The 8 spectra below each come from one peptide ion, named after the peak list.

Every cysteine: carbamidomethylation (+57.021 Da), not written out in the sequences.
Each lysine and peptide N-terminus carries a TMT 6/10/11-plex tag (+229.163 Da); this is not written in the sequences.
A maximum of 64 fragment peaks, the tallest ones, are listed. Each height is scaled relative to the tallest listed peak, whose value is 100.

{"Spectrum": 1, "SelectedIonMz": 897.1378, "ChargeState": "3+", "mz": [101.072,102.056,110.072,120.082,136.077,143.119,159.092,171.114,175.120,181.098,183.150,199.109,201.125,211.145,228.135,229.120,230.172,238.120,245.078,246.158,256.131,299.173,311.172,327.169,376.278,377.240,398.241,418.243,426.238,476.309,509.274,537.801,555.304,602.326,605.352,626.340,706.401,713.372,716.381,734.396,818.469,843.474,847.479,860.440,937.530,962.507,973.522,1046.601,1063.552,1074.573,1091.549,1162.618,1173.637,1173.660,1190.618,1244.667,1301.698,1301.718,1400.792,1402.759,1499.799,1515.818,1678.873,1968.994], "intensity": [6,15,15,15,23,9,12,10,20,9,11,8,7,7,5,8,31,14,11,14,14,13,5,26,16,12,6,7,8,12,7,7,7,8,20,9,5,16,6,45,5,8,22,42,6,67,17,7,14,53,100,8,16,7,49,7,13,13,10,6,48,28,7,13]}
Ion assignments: 175.120 (y1); 418.243 (y4); 555.304 (y5); 626.340 (y6); 713.372 (y7); 860.440 (y8); 973.522 (y9); 1074.573 (y10); 1173.637 (y11); 1301.698 (y13); 1402.759 (y14); 1499.799 (y15); 377.240 (b1); 476.309 (b2); 605.352 (b3); 734.396 (b4); 847.479 (b5); 962.507 (b6); 1091.549 (b7); 1190.618 (b8); 716.381 (b4-H2O); 706.401 (a4); 1063.552 (a7); 1162.618 (a8); 143.119 (internal-AV-CO); 171.114 (internal-AV); 181.098 (internal-PT-H2O); 199.109 (internal-PT); 201.125 (internal-VT); 228.135 (internal-GAV); 229.120 (internal-VE); 238.120 (internal-PTG-H2O); 245.078 (internal-DE); 256.131 (internal-PTG); 327.169 (internal-PTGA); 426.238 (internal-PTGAV); 102.056 (immonium E); 110.072 (immonium H); 120.082 (immonium F); 230.172 (whole tag)
Best hit: FVEELDEVPTGAVTIFSAHGVSR
Match probability: 0.99
Molecular formula: C118[13C]4H190N29[15N]O38
Backbone bonds with an ion: 19 of 22
Precursor neutral mass: 2688.392 Da

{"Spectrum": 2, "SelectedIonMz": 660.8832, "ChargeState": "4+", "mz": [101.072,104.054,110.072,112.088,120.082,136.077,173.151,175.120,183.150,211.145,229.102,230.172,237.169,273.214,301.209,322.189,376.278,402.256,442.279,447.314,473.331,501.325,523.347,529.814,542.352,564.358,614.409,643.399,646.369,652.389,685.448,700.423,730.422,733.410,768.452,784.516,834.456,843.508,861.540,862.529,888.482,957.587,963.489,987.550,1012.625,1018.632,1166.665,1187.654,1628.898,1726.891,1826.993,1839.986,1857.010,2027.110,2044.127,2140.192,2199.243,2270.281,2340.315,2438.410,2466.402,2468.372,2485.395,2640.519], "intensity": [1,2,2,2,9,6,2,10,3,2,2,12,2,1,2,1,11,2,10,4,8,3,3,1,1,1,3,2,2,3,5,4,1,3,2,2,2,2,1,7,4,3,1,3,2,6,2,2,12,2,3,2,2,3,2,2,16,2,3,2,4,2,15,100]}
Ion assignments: 175.120 (y1); 442.279 (y4); 529.814 (y8++); 1187.654 (y9); 1628.898 (y13); 1857.010 (y15); 2027.110 (y17); 2140.192 (y18); 2340.315 (y20); 301.209 (b1); 402.256 (b2); 501.325 (b3); 614.409 (b4); 685.448 (b5); 784.516 (b6); 1012.625 (b8); 2199.243 (b17); 2270.281 (b18); 2466.402 (b20); 1726.891 (y14-NH3); 1839.986 (y15-NH3); 273.214 (a1); 473.331 (a3); 2438.410 (a20); 2640.519 (prec); 112.088 (immonium R-NH3); 230.172 (whole tag)
Best hit: ATVLAVLDAVRDESGKDAPVR
Match probability: 0.99
Molecular formula: C109[13C]8H200N30[15N]2O36
Backbone bonds with an ion: 12 of 20
Precursor neutral mass: 2639.504 Da

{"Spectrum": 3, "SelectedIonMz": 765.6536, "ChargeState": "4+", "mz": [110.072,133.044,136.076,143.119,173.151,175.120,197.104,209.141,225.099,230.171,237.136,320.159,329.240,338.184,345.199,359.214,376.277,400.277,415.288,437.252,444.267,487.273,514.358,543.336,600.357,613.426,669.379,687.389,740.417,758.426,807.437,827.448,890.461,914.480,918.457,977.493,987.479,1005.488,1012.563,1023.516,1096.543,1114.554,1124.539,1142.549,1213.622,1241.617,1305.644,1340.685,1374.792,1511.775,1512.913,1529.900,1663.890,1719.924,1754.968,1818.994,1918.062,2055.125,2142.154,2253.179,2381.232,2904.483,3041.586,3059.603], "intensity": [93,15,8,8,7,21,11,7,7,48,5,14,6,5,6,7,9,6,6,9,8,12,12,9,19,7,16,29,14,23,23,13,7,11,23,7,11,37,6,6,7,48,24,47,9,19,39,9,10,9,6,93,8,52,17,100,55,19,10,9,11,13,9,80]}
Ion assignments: 175.120 (y1); 338.184 (y2); 437.252 (y3); 807.437 (y6); 1023.516 (y8); 1305.644 (y11); 1719.924 (y13); 1818.994 (y14); 1918.062 (y15); 2055.125 (y16); 2142.154 (y17); 359.214 (b1); 487.273 (b3); 600.357 (b4); 687.389 (b5); 758.426 (b6); 918.457 (b7); 1005.488 (b8); 1142.549 (b9); 1241.617 (b10); 1340.685 (b11); 1754.968 (b13); 2253.179 (b18); 2381.232 (b19); 669.379 (b5-H2O); 740.417 (b6-H2O); 987.479 (b8-H2O); 1124.539 (b9-H2O); 890.461 (a7); 977.493 (a8); 1114.554 (a9); 1213.622 (a10); 3059.603 (prec); 197.104 (internal-SH-CO); 209.141 (internal-HV-CO); 225.099 (internal-SH); 237.136 (internal-HV); 415.288 (internal-GK); 514.358 (internal-VGK); 613.426 (internal-VVGK); 110.072 (immonium H); 133.044 (immonium C(cam)); 136.076 (immonium Y); 230.171 (whole tag)
Best hit: EAGLSACSHVVGKPNATDQIEVYR
Match probability: 0.99
Molecular formula: C126[13C]8H217N35[15N]2O42S
Backbone bonds with an ion: 17 of 23
Precursor neutral mass: 3058.585 Da

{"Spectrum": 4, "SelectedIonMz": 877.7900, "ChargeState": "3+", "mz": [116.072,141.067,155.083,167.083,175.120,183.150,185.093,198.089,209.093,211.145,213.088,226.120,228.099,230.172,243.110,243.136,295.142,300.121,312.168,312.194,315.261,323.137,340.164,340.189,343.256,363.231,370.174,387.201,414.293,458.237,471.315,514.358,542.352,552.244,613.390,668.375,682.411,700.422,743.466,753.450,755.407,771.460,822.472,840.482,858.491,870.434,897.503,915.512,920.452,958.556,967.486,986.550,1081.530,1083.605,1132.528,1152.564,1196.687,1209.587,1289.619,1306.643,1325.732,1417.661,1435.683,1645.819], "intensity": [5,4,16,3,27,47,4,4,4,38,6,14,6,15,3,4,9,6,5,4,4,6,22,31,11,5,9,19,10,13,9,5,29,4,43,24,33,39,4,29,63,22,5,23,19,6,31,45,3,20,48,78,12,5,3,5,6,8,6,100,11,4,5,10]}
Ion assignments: 175.120 (y1); 387.201 (y3); 458.237 (y4); 668.375 (y6); 755.407 (y7); 870.434 (y8); 967.486 (y9); 1081.530 (y10); 1152.564 (y11); 1209.587 (y12); 1306.643 (y13); 1435.683 (y14); 1645.819 (y16); 343.256 (b1); 414.293 (b2); 471.315 (b3); 542.352 (b4); 613.390 (b5); 700.422 (b6); 771.460 (b7); 858.491 (b8); 915.512 (b9); 986.550 (b10); 1083.605 (b11); 1196.687 (b12); 1325.732 (b13); 370.174 (y3-NH3); 1289.619 (y13-NH3); 682.411 (b6-H2O); 753.450 (b7-H2O); 840.482 (b8-H2O); 897.503 (b9-H2O); 315.261 (a1); 514.358 (a4); 743.466 (a7); 958.556 (a10); 155.083 (internal-PG); 167.083 (internal-SP-H2O); 183.150 (internal-PL-CO); 185.093 (internal-SP); 211.145 (internal-PL); 213.088 (internal-PD); 226.120 (internal-GAP); 243.110 (internal-GAN); 243.136 (internal-LE); 300.121 (internal-PDS); 340.164 (internal-PGAN); 340.189 (internal-PLE); 552.244 (internal-PGANPD); 230.172 (whole tag)
Best hit: LAGAASASGAPLEPGANPDSPIAPDR
Match probability: 0.99
Molecular formula: C110[13C]4H184N31[15N]O39
Backbone bonds with an ion: 23 of 25
Precursor neutral mass: 2630.348 Da

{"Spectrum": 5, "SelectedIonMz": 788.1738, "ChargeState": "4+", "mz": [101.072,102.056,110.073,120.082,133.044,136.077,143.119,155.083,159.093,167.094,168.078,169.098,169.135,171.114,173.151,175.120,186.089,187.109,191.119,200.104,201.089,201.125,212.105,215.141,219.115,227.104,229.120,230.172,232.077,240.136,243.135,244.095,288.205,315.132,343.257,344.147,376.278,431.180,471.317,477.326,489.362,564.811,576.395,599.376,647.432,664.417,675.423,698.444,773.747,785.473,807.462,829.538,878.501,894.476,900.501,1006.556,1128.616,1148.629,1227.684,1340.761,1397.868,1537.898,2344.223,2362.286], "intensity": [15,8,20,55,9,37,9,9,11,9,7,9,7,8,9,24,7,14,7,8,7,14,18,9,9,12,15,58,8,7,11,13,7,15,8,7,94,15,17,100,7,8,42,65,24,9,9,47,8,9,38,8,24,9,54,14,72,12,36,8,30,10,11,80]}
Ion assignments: 376.278 (y1); 477.326 (y2); 576.395 (y3); 647.432 (y4); 807.462 (y5); 878.501 (y6); 1006.556 (y7); 1148.629 (y9); 471.317 (b3); 599.376 (b4); 698.444 (b5); 785.473 (b6); 900.501 (b7); 1128.616 (b9); 1227.684 (b10); 1340.761 (b11); 143.119 (internal-GL-CO); 169.098 (internal-VS-H2O); 171.114 (internal-GL); 186.089 (internal-AN); 187.109 (internal-VS); 191.119 (internal-AF-CO); 200.104 (internal-AQ); 201.089 (internal-EA); 201.125 (internal-VT); 215.141 (internal-IE-CO); 219.115 (internal-AF); 229.120 (internal-DL); 232.077 (internal-AC); 243.135 (internal-IE); 244.095 (internal-NE); 315.132 (internal-EAN); 344.147 (internal-DLD); 431.180 (internal-SDLD); 101.072 (immonium Q); 102.056 (immonium E); 120.082 (immonium F); 133.044 (immonium C(cam)); 230.172 (whole tag)
Best hit: AGLQVSDLDVIEANEAFAAQACAVTK
Match probability: 0.90
Molecular formula: C131[13C]8H227N33[15N]2O45S
Backbone bonds with an ion: 16 of 25
Precursor neutral mass: 3148.666 Da

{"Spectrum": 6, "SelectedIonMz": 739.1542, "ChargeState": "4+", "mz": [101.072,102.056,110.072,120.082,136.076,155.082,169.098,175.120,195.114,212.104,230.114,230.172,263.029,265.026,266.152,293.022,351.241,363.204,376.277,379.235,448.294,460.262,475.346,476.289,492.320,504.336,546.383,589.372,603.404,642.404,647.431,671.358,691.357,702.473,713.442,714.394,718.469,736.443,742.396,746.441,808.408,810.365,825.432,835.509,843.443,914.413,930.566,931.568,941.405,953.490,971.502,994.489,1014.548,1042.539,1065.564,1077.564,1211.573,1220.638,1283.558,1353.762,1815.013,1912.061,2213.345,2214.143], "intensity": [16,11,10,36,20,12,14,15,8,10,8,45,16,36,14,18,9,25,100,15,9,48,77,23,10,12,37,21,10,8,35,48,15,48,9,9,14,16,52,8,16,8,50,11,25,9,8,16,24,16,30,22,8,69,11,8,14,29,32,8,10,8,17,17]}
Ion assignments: 376.277 (y1); 475.346 (y2); 546.383 (y3); 647.431 (y4); 718.469 (y5); 1077.564 (y8); 1815.013 (y15); 1912.061 (y16); 460.262 (b2); 671.358 (b4); 742.396 (b5); 843.443 (b6); 971.502 (b7); 1042.539 (b8); 825.432 (b6-H2O); 953.490 (b7-H2O); 1014.548 (a8); 169.098 (internal-AP); 195.114 (internal-PP); 212.104 (internal-PN); 230.114 (internal-TQ); 266.152 (internal-APP); 363.204 (internal-APPP); 379.235 (internal-PPAI); 476.289 (internal-PPPAI); 492.320 (internal-PPAIL); 589.372 (internal-PPPAIL); 101.072 (immonium Q); 102.056 (immonium E); 120.082 (immonium F); 230.172 (whole tag)
Best hit: TEPNATQAPPPAILFVDDEATAVK
Match probability: 0.99
Molecular formula: C127[13C]8H215N29[15N]2O42
Backbone bonds with an ion: 13 of 23
Precursor neutral mass: 2952.588 Da

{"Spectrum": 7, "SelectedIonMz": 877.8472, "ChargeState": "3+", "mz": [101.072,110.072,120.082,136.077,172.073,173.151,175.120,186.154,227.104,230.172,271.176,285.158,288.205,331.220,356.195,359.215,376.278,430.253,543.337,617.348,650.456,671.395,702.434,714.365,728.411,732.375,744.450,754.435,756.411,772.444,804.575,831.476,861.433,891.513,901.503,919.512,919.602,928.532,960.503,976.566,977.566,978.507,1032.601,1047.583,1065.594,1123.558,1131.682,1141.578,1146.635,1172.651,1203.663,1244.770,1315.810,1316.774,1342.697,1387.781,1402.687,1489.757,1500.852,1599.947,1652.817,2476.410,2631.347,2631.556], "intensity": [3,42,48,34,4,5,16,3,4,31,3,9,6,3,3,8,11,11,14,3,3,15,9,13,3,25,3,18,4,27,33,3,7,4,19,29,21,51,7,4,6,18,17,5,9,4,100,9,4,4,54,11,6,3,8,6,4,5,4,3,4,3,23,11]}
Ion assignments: 376.278 (y1); 804.575 (y3); 919.602 (y4); 1131.682 (y6); 1244.770 (y7); 1315.810 (y8); 1599.947 (y11); 359.215 (b1); 430.253 (b2); 543.337 (b3); 671.395 (b4); 772.444 (b5); 919.512 (b6); 1032.601 (b7); 1146.635 (b8); 1203.663 (b9); 1387.781 (b11); 754.435 (b5-H2O); 901.503 (b6-H2O); 331.220 (a1); 744.450 (a5); 891.513 (a6); 2631.556 (prec); 172.073 (internal-NG); 285.158 (internal-ING); 356.195 (internal-NGLA); 756.411 (internal-PDDAK); 101.072 (immonium Q); 120.082 (immonium F); 230.172 (whole tag)
Best hit: EALQTFINGLAIPDDAKK
Match probability: 0.99
Molecular formula: C111[13C]12H202N25[15N]3O34
Backbone bonds with an ion: 15 of 17
Precursor neutral mass: 2630.520 Da

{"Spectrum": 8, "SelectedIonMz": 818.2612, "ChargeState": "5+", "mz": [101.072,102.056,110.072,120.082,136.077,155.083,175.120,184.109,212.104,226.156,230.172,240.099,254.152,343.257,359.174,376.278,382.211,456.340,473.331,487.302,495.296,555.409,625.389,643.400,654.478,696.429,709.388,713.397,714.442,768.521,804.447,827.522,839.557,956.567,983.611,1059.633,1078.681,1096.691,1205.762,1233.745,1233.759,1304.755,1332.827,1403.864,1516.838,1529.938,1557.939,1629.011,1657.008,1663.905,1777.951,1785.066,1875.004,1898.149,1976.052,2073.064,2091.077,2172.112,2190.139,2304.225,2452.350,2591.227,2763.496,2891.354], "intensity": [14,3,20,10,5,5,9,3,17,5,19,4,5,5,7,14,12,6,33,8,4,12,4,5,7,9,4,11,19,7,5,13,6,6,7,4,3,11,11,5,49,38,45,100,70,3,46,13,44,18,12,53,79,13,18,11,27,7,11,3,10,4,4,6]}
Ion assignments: 175.120 (y1); 487.302 (y5); 713.397 (y7); 1304.755 (y10); 1516.838 (y12); 1663.905 (y13); 1777.951 (y14); 1875.004 (y15); 1976.052 (y16); 2091.077 (y17); 2190.139 (y18); 343.257 (b1); 456.340 (b2); 555.409 (b3); 654.478 (b4); 768.521 (b6); 839.557 (b7); 983.611 (b9); 1096.691 (b10); 1233.745 (b11); 1332.827 (b12); 1403.864 (b13); 1557.939 (b15); 1657.008 (b16); 1785.066 (b17); 1898.149 (b18); 2073.064 (y17-H2O); 1078.681 (b10-H2O); 1205.762 (a11); 1529.938 (a15); 1629.011 (a16); 155.083 (internal-PG); 184.109 (internal-PN-CO); 212.104 (internal-PN); 254.152 (internal-PGV); 359.174 (internal-PNF); 382.211 (internal-PGVQ); 495.296 (internal-PGVQL); 804.447 (internal-PDAYK); 101.072 (immonium Q); 102.056 (immonium E); 110.072 (immonium H); 120.082 (immonium F); 136.077 (immonium Y); 230.172 (whole tag)
Best hit: LLVVGGAGSLHVAPGVQLVDTPNFPDAYKPEALAGR
Match probability: 0.99
Molecular formula: C181[13C]8H302N46[15N]2O52
Backbone bonds with an ion: 25 of 35
Precursor neutral mass: 4086.270 Da

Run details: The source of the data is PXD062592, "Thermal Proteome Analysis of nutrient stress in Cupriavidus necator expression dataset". Species of origin: Cupriavidus necator H16. The proteins underwent trypsin digestion. The mass spectrometer was Q Exactive. Where isotope peaks gave a fragment's charge, it was converted to its singly charged m/z.